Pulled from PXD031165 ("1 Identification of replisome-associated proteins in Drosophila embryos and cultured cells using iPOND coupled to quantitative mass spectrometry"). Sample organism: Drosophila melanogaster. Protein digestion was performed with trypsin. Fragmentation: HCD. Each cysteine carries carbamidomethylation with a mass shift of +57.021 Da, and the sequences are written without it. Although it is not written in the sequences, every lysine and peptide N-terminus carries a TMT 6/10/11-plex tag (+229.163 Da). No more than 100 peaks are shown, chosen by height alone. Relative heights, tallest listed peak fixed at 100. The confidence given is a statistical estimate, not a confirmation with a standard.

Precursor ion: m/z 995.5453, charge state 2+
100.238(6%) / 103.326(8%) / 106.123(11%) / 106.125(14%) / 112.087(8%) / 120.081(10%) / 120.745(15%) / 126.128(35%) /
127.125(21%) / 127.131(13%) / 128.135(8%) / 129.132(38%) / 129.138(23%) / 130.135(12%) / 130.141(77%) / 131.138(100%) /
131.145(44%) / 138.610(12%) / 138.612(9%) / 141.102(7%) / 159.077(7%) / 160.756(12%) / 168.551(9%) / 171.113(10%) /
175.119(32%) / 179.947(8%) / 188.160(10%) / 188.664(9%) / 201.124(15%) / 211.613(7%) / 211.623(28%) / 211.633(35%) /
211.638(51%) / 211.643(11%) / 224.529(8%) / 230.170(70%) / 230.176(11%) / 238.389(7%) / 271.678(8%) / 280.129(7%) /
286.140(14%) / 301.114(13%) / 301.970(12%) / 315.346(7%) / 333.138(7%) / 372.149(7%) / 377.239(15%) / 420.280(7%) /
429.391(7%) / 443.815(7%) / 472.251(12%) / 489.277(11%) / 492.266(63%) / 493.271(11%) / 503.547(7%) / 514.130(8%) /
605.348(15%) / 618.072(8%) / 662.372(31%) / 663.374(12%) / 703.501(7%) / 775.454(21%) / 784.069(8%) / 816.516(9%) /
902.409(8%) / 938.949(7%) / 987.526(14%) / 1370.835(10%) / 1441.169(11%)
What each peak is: reporter = 131.138, reporter = 130.141, intact tag = 230.170, b2 = 492.266, reporter = 131.145, reporter = 129.132, reporter = 126.128, y1 = 175.119, b4 = 662.372, reporter = 129.138, reporter = 127.125, b5 = 775.454, b1 = 377.239, b3 = 605.348, internal DLG = 286.140, y10 = 987.526, reporter = 127.131, internal GEN = 301.114, b4 M+1 = 663.374, y4-NH3 = 472.251, reporter = 130.135, y4 = 489.277, b2 M+1 = 493.271, F immonium = 120.081, R-NH3 immonium = 112.087, reporter = 128.135, internal AGEN = 372.149
Suggested sequence: FDLGILDLGAAGENVTR
Assignment confidence: confident, 99%
Formula: C85[13C]4H145N22[15N]O28 | Calculated monoisotopic mass: 1989.0734 Da | Error: +1.3 ppm | Cleavages seen: 8 of 16 | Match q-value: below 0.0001 | Protein's organism: Drosophila melanogaster | Order not fixed by the main ion series: L6-D7, L8-E13, N14-T16